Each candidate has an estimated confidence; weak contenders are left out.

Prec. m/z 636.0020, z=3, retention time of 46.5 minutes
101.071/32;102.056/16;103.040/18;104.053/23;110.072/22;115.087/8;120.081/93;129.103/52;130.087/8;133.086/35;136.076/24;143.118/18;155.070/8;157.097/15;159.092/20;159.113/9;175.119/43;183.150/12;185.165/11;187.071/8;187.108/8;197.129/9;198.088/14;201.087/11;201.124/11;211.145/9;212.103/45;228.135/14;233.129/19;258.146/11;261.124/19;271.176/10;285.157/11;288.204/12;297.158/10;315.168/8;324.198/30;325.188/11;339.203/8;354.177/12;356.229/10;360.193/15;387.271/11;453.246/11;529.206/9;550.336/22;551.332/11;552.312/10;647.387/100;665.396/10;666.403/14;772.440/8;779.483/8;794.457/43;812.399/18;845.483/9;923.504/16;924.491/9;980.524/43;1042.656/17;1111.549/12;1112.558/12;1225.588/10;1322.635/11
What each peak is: y1 +R (175.119), y2 +L (288.204), y3 +V (387.271), y4 +Y (550.336), y5 +P (647.387), y5²⁺ (324.198), y6 +F (794.457), y7 +E (923.504), y8 +G (980.524), y9 +M (1111.549), b2 +GV (157.097), b3 +Q (285.157), y2-NH3 (271.176), b4-H2O (354.177), b5-H2O (453.246), a2 (129.103), internal-SV-CO (159.113), internal-LP-CO (183.150), internal-GE (187.071), internal-SV (187.108), internal-LP (211.145), internal-PN (212.103), internal-VQ (228.135), internal-PY-CO (233.129), internal-PY (261.124), internal-VQS-H2O (297.158), internal-VQS (315.168), internal-LPN (325.188), internal-PYV (360.193), internal-PNMGE (529.206), Imm-Q (101.071), Imm-E (102.056), Imm-M (104.053), Imm-F (120.081), Imm-Y (136.076), y9+i (1112.558)
Likeliest peptide: GVQSVLPNMGEFPYVLR (very strong, 99%)
PTMs: none
Elemental formula: C87H136N22O24S
Mass error: +1.2 ppm
Backbone bonds with an ion: 11 of 16
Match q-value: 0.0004
Measured neutral mass: 1904.984 Da
Residues whose order the peaks leave open: G1-V2, S4-N8

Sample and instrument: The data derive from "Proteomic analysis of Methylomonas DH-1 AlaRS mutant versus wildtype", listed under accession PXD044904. In terms of species, the sample is from Methylomonas sp. The study asks why a single-point mutation (L219M) in alanyl-tRNA synthetase raises lactate tolerance in the methanotroph Methylomonas sp. DH-1. Whole-cell proteomes of strains carrying wild-type AlaRS or AlaRS L219M were compared under normal growth and lactate stress. Experimental condition: strain: DH-1; material: cells; medium: nitrate mineral salts medium with 20% methane. Proteins were cut into peptides with trypsin. The spectra come from Q Exactive Plus, and fragmentation was by HCD.